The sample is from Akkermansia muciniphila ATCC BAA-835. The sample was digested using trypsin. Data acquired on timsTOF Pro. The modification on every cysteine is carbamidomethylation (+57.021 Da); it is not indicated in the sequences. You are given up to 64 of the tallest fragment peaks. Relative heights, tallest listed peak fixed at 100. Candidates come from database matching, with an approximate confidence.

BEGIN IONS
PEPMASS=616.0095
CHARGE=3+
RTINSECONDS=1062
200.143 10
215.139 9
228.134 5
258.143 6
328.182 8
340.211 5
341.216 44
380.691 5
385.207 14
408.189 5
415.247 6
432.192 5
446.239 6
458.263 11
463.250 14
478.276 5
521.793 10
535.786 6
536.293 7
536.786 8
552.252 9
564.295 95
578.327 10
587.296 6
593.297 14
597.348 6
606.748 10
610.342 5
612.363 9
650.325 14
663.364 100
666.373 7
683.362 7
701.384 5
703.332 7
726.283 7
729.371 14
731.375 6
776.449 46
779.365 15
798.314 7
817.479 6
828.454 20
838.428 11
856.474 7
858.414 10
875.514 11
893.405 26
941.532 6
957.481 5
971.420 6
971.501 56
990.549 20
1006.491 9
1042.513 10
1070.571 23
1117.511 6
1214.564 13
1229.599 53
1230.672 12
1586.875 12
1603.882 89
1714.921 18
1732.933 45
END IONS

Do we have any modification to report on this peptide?
Nope.

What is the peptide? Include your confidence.
IETDKLGVDVLVTSTQK
ID confidence: 0.99

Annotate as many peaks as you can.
[(215.139, "a2"), (258.143, "y2-NH3"), (385.207, "int. LGVD"), (458.263, "int. TDKL"), (463.250, "y4"), (535.786, "b10^2"), (536.293, "b10^2 iso1"), (564.295, "y5"), (587.296, "b5"), (610.342, "precursor-NH3^3"), (663.364, "y6"), (683.362, "b6-NH3"), (776.449, "y7"), (856.474, "b8"), (875.514, "y8"), (971.501, "b9"), (990.549, "y9"), (1070.571, "b10"), (1586.875, "y15-NH3"), (1603.882, "y15"), (1714.921, "y16-H2O"), (1732.933, "y16")]